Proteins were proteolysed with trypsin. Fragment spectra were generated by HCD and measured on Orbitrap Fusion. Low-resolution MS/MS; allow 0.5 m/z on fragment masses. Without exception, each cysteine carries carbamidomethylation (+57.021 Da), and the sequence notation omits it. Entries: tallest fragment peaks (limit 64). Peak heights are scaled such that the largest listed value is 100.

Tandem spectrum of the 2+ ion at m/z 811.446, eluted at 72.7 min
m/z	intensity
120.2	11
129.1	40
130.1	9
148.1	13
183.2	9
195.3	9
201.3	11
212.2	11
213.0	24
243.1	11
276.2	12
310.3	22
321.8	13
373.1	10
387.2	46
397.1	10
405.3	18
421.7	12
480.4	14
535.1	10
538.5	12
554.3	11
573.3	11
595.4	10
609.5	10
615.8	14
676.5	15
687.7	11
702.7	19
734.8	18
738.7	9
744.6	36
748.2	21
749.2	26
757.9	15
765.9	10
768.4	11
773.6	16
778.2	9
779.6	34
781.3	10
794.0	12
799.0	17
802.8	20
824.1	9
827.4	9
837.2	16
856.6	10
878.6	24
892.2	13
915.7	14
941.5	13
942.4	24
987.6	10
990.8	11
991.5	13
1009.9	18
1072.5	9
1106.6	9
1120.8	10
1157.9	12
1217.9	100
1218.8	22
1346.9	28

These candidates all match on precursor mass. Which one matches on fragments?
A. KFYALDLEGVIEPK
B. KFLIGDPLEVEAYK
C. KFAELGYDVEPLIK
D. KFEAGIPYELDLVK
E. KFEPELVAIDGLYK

Option E. Matched b and y ions per candidate: 4 for A, 6 for B, 5 for C, 6 for D and 14 for E.

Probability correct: 0.99
Peak annotations: 1217.9 y11; 387.2 b3-H2O; 129.1 y1-H2O; 744.6 b6; 779.6 y7; 1346.9 y12; 878.6 y8; 310.3 y2; 1218.8 y11 iso1; 802.8 precursor-H2O²⁺; 405.3 b3; 480.4 y4; 276.2 b2; 120.2 immonium F; 1120.8 y10; 609.5 y11²⁺; 595.4 y5; 738.7 b13²⁺ or y13-H2O²⁺